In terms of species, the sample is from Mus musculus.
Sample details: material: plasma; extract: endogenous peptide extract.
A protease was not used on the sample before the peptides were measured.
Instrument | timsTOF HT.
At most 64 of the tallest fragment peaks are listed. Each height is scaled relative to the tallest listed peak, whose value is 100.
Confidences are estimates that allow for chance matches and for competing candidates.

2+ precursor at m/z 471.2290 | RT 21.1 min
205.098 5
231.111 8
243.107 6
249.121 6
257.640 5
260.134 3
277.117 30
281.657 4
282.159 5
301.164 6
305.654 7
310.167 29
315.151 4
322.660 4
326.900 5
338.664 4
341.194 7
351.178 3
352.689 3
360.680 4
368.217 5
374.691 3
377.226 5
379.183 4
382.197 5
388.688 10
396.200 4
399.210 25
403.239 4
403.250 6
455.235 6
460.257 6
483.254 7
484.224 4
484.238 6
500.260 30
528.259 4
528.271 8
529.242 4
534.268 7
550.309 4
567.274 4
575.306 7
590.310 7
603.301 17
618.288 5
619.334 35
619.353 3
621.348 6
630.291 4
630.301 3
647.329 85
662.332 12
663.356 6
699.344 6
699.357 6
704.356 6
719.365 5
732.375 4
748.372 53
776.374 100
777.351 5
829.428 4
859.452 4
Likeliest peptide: GGQRTFEF (high)
Elemental formula: C42H60N12O13; Intensity explained: 58%; Backbone bonds with an ion: 5 of 7; Protein match: Programmed cell death protein 2-like (Pdcd2l, Q8C5N5); Observed mass: 940.443 Da
Peaks accounted for:
205.098 5 ?
231.111 8 TF-H2O internal
243.107 6 b(3)
249.121 6 TF internal
257.640 5 ?
260.134 3 ?
277.117 30 y(2)-H2O
281.657 4 ?
282.159 5 ?
301.164 6 ?
305.654 7 ?
310.167 29 ?
315.151 4 ?
322.660 4 ?
326.900 5 ?
338.664 4 ?
341.194 7 ?
351.178 3 ?
352.689 3 ?
360.680 4 ?
368.217 5 ?
374.691 3 ?
377.226 5 ?
379.183 4 ?
382.197 5 ?
388.688 10 b(7)++
396.200 4 ?
399.210 25 b(4)
403.239 4 ?
403.250 6 ?
455.235 6 ?
460.257 6 ?
483.254 7 ?
484.224 4 ?
484.238 6 ?
500.260 30 b(5)
528.259 4 ?
528.271 8 ?
529.242 4 ?
534.268 7 RTFE internal
550.309 4 ?
567.274 4 ?
575.306 7 ?
590.310 7 ?
603.301 17 ?
618.288 5 ?
619.334 35 a(6)
619.353 3 ?
621.348 6 ?
630.291 4 ?
630.301 3 b(6)-NH3
647.329 85 b(6)
662.332 12 ?
663.356 6 ?
699.344 6 y(5)
699.357 6 ?
704.356 6 ?
719.365 5 ?
732.375 4 ?
748.372 53 a(7)
776.374 100 b(7)
777.351 5 ?
829.428 4 ?
859.452 4 ?